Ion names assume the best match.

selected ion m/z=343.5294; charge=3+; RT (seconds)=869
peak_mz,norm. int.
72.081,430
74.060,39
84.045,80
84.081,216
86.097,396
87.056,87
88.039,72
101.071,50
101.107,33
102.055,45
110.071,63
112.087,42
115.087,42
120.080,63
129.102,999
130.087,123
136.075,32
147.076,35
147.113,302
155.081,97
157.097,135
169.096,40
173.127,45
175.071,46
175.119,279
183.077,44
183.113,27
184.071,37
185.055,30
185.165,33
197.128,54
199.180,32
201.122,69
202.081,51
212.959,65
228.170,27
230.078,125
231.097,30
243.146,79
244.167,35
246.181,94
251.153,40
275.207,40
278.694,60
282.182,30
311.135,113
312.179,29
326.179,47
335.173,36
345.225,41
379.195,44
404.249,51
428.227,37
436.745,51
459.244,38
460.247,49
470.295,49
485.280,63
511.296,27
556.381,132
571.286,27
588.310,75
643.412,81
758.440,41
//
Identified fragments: 147.11 = y1, 74.06 = y1^2, 275.21 = y2, 556.38 = y5, 278.69 = y5^2, 643.41 = y6, 758.44 = y7, 436.75 = y8^2, 157.10 = b2, 130.09 = y1-NH3, 428.23 = y8-NH3^2, 129.10 = a2, 243.15 = a3, 169.10 = PA internal, 202.08 = ND-CO internal, 230.08 = ND internal, 282.18 = PAL internal, 72.08 = imm. V, 84.08 = imm. K-NH3, 86.10 = imm. L/I, 87.06 = imm. N, 88.04 = imm. D, 101.11 = imm. K
Possible sequences:
#1 GVNDSPALKK: confident, 99%
Mods: none | Molecular formula: C44H77N13O15 | Mass error: +0.2 ppm | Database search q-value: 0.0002 | Peptide ends: one end was not made by the enzyme

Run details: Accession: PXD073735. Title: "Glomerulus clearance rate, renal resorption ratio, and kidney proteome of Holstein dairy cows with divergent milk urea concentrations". organism=Bos taurus. Conditions of this sample: strain: German Holstein; material: kidney cortex and medulla; medium: total mixed ration, 15% crude protein. Digestion of the proteins employed trypsin. Run on Q Exactive HF.